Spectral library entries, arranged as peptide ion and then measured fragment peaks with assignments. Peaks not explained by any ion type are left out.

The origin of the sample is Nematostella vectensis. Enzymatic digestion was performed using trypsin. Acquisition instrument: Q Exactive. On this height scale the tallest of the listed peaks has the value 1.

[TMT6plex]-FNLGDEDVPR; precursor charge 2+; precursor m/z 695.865
102.0550 -- 0.08 [imm E]
112.0870 -- 0.08 [imm R-NH3]
120.0808 -- 0.06 [imm F]
158.0921 -- 0.15 [y1-NH3]
175.1186 -- 0.78 [y1]
230.1696 -- 0.92 [intact tag]
255.1446 -- 0.47 [y2-NH3]
272.1711 -- 0.43 [y2]
349.2430 -- 0.14 [a1]
353.2286 -- 0.05 [y3-H2O]
371.2393 -- 1.00 [y3]
377.2382 -- 0.21 [b1]
486.2648 -- 0.12 [y4]
491.2797 -- 0.26 [b2]
576.3703 -- 0.07 [a3]
604.3644 -- 0.13 [b3]
615.3082 -- 0.37 [y5]
661.3850 -- 0.05 [b4]
776.4117 -- 0.37 [b5]
787.3552 -- 0.12 [y7]
900.4390 -- 0.07 [y8]
905.4510 -- 0.09 [b6]
1003.4529 -- 0.05 [b7-NH3]
1014.4820 -- 0.12 [y9]
1020.4813 -- 0.84 [b7]
1119.5458 -- 0.12 [b8]
Est. probability: 0.99

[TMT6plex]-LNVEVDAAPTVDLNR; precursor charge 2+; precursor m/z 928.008
112.0867 -- 0.09 [imm R-NH3]
158.0919 -- 0.07 [y1-NH3]
175.1185 -- 0.66 [y1]
199.1071 -- 0.07 [internal PT]
230.1693 -- 1.00 [intact tag]
272.1346 -- 0.11 [y2-NH3]
289.1610 -- 0.07 [y2]
315.2581 -- 0.34 [a1]
343.2527 -- 0.48 [b1]
355.1597 -- 0.14 [internal DAAP]
369.2089 -- 0.06 [internal APTV]
385.2177 -- 0.06 [y3-NH3]
402.2443 -- 0.92 [y3]
413.2015 -- 0.21 [internal PTVD]
457.2956 -- 0.49 [b2]
517.2761 -- 0.09 [y4]
528.3686 -- 0.22 [a3]
556.3634 -- 0.25 [b3]
657.4109 -- 0.11 [a4]
685.4056 -- 0.47 [b4]
784.4736 -- 0.18 [b5]
814.4387 -- 0.28 [y7]
885.4743 -- 0.14 [y8]
899.4999 -- 0.57 [b6]
956.5118 -- 0.75 [y9]
970.5373 -- 0.37 [b7]
1041.5735 -- 0.55 [b8]
1071.5394 -- 0.22 [y10]
1170.6058 -- 0.24 [y11]
1299.6483 -- 0.26 [y12]
1398.7191 -- 0.12 [y13]
1453.7646 -- 0.11 [b12]
1495.7391 -- 0.06 [y14-NH3]
1512.7622 -- 0.28 [y14]
Est. probability: 0.99

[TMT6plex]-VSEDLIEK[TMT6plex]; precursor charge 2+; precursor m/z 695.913
102.0550 -- 0.05 [imm E]
230.1693 -- 1.00 [intact tag]
301.2426 -- 0.26 [a1]
329.2372 -- 0.28 [b1]
332.1075 -- 0.03 [internal SED]
376.2746 -- 0.38 [y1]
416.2691 -- 0.08 [b2]
445.1903 -- 0.02 [internal SEDL]
505.3158 -- 0.23 [y2]
517.3162 -- 0.04 [a3]
545.3101 -- 0.09 [b3]
618.3999 -- 0.12 [y3]
660.3377 -- 0.48 [b4]
731.4829 -- 0.28 [y4]
745.4269 -- 0.03 [a5]
773.4212 -- 0.24 [b5]
846.5098 -- 0.10 [y5]
858.5101 -- 0.03 [a6]
886.5049 -- 0.16 [b6]
975.5500 -- 0.05 [y6]
987.5569 -- 0.02 [a7]
1015.5455 -- 0.14 [b7]
1062.5839 -- 0.29 [y7]
Est. probability: 0.99

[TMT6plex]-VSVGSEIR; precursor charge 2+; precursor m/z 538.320
102.0545 -- 0.14 [imm E]
112.0870 -- 0.06 [imm R-NH3]
158.0920 -- 0.15 [y1-NH3]
175.1185 -- 0.71 [y1]
187.1075 -- 0.02 [internal SV]
199.0707 -- 0.03 [internal SE-H2O]
217.0813 -- 0.02 [internal SE]
230.1696 -- 0.62 [intact tag]
256.0920 -- 0.02 [internal GSE-H2O]
271.1755 -- 0.14 [y2-NH3]
274.1025 -- 0.03 [internal GSE]
288.2021 -- 1.00 [y2]
301.2429 -- 0.22 [a1]
329.2377 -- 0.24 [b1]
388.2738 -- 0.02 [a2]
398.2596 -- 0.02 [b2-H2O]
416.2697 -- 0.15 [b2]
417.2444 -- 0.01 [y3]
487.3428 -- 0.04 [a3]
497.3267 -- 0.02 [b3-H2O]
504.2778 -- 0.02 [y4]
515.3393 -- 0.10 [b3]
529.3132 -- 0.09 [prec-H2O^2+]
544.2693 -- 0.02 [y5-NH3]
561.2977 -- 0.07 [y5]
572.3591 -- 0.16 [b4]
631.3954 -- 0.05 [a5]
641.3800 -- 0.07 [b5-H2O]
659.3905 -- 0.26 [b5]
660.3660 -- 0.07 [y6]
747.3973 -- 0.33 [y7]
760.4383 -- 0.23 [a6]
770.4222 -- 0.08 [b6-H2O]
788.4326 -- 0.70 [b6]
873.5228 -- 0.03 [a7]
901.5141 -- 0.04 [b7]
Est. probability: 0.99

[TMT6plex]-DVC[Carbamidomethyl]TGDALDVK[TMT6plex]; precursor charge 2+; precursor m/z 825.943
133.0429 -- 0.10 [imm C(cam)]
230.1697 -- 0.97 [intact tag]
345.1964 -- 0.75 [b1]
376.2750 -- 0.58 [y1]
416.2703 -- 0.19 [a2]
444.2646 -- 0.29 [b2]
475.3433 -- 1.00 [y2]
576.3004 -- 0.09 [a3]
590.3699 -- 0.22 [y3]
604.2953 -- 0.24 [b3]
677.3486 -- 0.05 [a4]
703.4560 -- 0.09 [y4]
705.3405 -- 0.10 [b4]
762.3628 -- 0.07 [b5]
774.4900 -- 0.37 [y5]
816.9365 -- 0.13 [prec-H2O^2+]
877.3903 -- 0.66 [b6]
889.5159 -- 0.06 [y6]
946.5381 -- 0.15 [y7]
948.4258 -- 0.21 [b7]
1033.5177 -- 0.04 [a8]
1047.5852 -- 0.15 [y8]
1061.5125 -- 0.18 [b8]
1158.5272 -- 0.05 [b9-H2O]
1176.5387 -- 0.77 [b9]
1207.6188 -- 0.16 [y9]
1275.6078 -- 0.15 [b10]
1306.6899 -- 0.11 [y10]
Est. probability: 0.99